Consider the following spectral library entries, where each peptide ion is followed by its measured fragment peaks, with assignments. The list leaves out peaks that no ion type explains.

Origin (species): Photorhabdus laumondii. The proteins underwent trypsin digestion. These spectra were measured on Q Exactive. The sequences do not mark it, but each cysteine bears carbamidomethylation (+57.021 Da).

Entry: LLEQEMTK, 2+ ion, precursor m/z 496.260
1. 74.061/16 <immonium T>
2. 84.045/42 <immonium E-H2O>
3. 84.081/75 <immonium K-NH3>
4. 86.097/999 <immonium L/I>
5. 101.071/39 <immonium Q>
6. 102.055/32 <immonium E>
7. 104.053/20 <immonium M>
8. 129.102/88 <y1-H2O>
9. 130.087/68 <y1-NH3>
10. 147.113/102 <y1>
11. 199.181/527 <a2>
12. 215.139/35 <internal LE-CO>
13. 227.176/151 <b2>
14. 230.150/15 <y2-H2O>
15. 240.098/40 <internal EQ-H2O>
16. 243.134/30 <internal LE>
17. 248.161/64 <y2>
18. 258.109/35 <internal EQ>
19. 369.140/46 <internal EQE-H2O>
20. 379.201/64 <y3>
21. 387.151/48 <internal EQE>
22. 439.719/12 <y7++>
23. 500.242/10 <internal LEQE>
24. 508.246/77 <y4>
25. 509.243/23 <y4 isotope>
26. 618.291/17 <y5-H2O>
27. 619.276/32 <y5-NH3>
28. 636.302/74 <y5>
29. 747.334/81 <y6-H2O>
30. 765.345/366 <y6>
31. 878.431/148 <y7>
Match probability: 99%

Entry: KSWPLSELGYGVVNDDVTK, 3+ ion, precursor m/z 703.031
1. 147.113/91 <y1>
2. 159.092/68 <immonium W>
3. 193.097/106 <b3-NH3++>
4. 248.161/150 <y2>
5. 345.105/86 <internal NDD>
6. 347.233/72 <y3>
7. 402.212/122 <b3>
8. 427.216/69 <internal PLSE>
9. 444.172/132 <internal VNDD>
10. 462.253/97 <y4>
11. 577.276/192 <y5>
12. 609.817/66 <b11++>
13. 691.327/627 <y6>
14. 790.395/999 <y7>
15. 889.465/207 <y8>
16. 941.510/84 <b8>
17. 946.484/660 <y9>
18. 980.517/99 <b9-H2O>
19. 998.531/364 <b9>
20. 1109.546/126 <y10>
21. 1161.605/70 <b10>
22. 1166.570/150 <y11>
23. 1218.619/290 <b11>
24. 1317.677/78 <b12>
Match probability: 99%

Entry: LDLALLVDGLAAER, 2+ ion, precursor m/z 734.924
1. 157.134/57 <internal LA-CO>
2. 175.119/152 <y1>
3. 185.129/161 <internal LA>
4. 199.180/42 <internal LL-CO>
5. 201.123/95 <a2>
6. 227.176/62 <internal LL>
7. 229.119/309 <b2>
8. 298.213/191 <internal LAL>
9. 300.156/336 <internal DLA>
10. 304.163/40 <y2>
11. 314.208/30 <a3>
12. 342.203/469 <b3>
13. 358.171/22 <y3-NH3>
14. 375.199/86 <y3>
15. 385.246/90 <a4>
16. 395.229/70 <b4-H2O>
17. 397.282/32 <internal ALLV>
18. 411.299/47 <internal LALL>
19. 413.240/587 <b4>
20. 446.236/105 <y4>
21. 498.331/124 <a5>
22. 508.313/33 <b5-H2O>
23. 526.324/316 <b5>
24. 559.322/46 <y5>
25. 598.333/28 <y6-H2O>
26. 611.417/29 <a6>
27. 616.342/580 <y6>
28. 639.407/73 <b6>
29. 731.369/651 <y7>
30. 830.437/979 <y8>
31. 943.522/999 <y9>
32. 1056.606/530 <y10>
33. 1127.644/252 <y11>
34. 1240.733/38 <y12>
35. 1355.760/22 <y13>
Match probability: 99%

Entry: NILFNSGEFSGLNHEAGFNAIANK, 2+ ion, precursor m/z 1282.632
1. 200.140/751 <a2>
2. 228.135/999 <b2>
3. 244.129/84 <y2-NH3>
4. 261.156/485 <y2>
5. 332.193/807 <y3>
6. 341.219/791 <b3>
7. 375.203/106 <internal LFN>
8. 445.277/256 <y4>
9. 488.287/134 <b4>
10. 516.315/190 <y5>
11. 630.361/165 <y6>
12. 689.365/85 <b6>
13. 834.447/245 <y8>
14. 858.405/95 <b8-NH3>
15. 875.429/96 <b8>
16. 905.485/251 <y9>
17. 1034.529/186 <y10>
18. 1171.587/179 <y11>
19. 1172.588/194 <y11 isotope>
20. 1285.628/155 <y12>
21. 1286.630/204 <y12 isotope>
22. 1455.743/143 <y14>
23. 1456.741/219 <y14 isotope>
24. 1542.768/193 <y15>
25. 1543.770/333 <y15 isotope>
26. 1689.840/119 <y16>
27. 1875.901/94 <y18>
Match probability: 99%

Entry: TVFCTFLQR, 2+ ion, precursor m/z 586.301
1. 84.045/34 <immonium Q-NH3>
2. 86.097/176 <immonium L/I>
3. 101.072/76 <immonium Q>
4. 120.081/327 <immonium F>
5. 133.043/17 <immonium C(cam)>
6. 173.129/999 <a2>
7. 175.119/102 <y1>
8. 201.124/350 <b2>
9. 262.086/16 <internal CT>
10. 280.112/35 <internal FC-CO>
11. 286.151/23 <y2-NH3>
12. 303.177/56 <y2>
13. 308.107/87 <internal FC>
14. 323.688/50 <y5-H2O++>
15. 348.193/22 <b3>
16. 391.143/13 <internal FCT-H2O>
17. 399.236/13 <y3-NH3>
18. 409.154/15 <internal FCT>
19. 412.709/39 <y6++>
20. 416.261/61 <y3>
21. 486.243/36 <y7++>
22. 563.331/124 <y4>
23. 664.378/332 <y5>
24. 807.389/13 <y6-NH3>
25. 824.409/321 <y6>
26. 953.468/12 <y7-H2O>
27. 971.478/658 <y7>
28. 1070.542/13 <y8>
Match probability: 99%

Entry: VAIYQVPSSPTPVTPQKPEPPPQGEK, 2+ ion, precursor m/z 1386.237
1. 284.197/150 <b3>
2. 292.129/164 <internal YQ>
3. 391.197/107 <internal YQV>
4. 395.229/36 <internal PTPV>
5. 405.213/99 <internal IYQ>
6. 419.265/52 <a4>
7. 447.260/99 <b4>
8. 470.224/47 <internal PSSPT>
9. 476.248/78 <internal AIYQ>
10. 504.286/43 <internal IYQV>
11. 547.325/73 <a5>
12. 558.289/145 <y5>
13. 575.319/425 <b5>
14. 646.393/107 <a6>
15. 655.341/100 <y6>
16. 657.361/100 <b6-NH3>
17. 674.387/418 <b6>
18. 752.394/669 <y7>
19. 913.986/51 <y17++>
20. 927.493/38 <b9-H2O>
21. 945.504/71 <b9>
22. 957.501/33 <y18++>
23. 978.489/241 <y9>
24. 1040.540/36 <y20-H2O++>
25. 1041.041/55 <y20-NH3++>
26. 1049.547/602 <y20++>
27. 1099.080/135 <y21++>
28. 1106.583/69 <y10>
29. 1163.113/39 <y22++>
30. 1244.651/63 <y23++>
31. 1331.697/312 <y12>
32. 1377.724/105 <prec-NH3++>
33. 1432.744/136 <y13>
34. 1628.868/204 <y15>
35. 1826.966/297 <y17>
36. 1914.006/56 <y18>
37. 2001.042/55 <y19>
38. 2020.089/150 <b19>
39. 2098.072/999 <y20>
40. 2197.139/64 <y21>
Match probability: 99%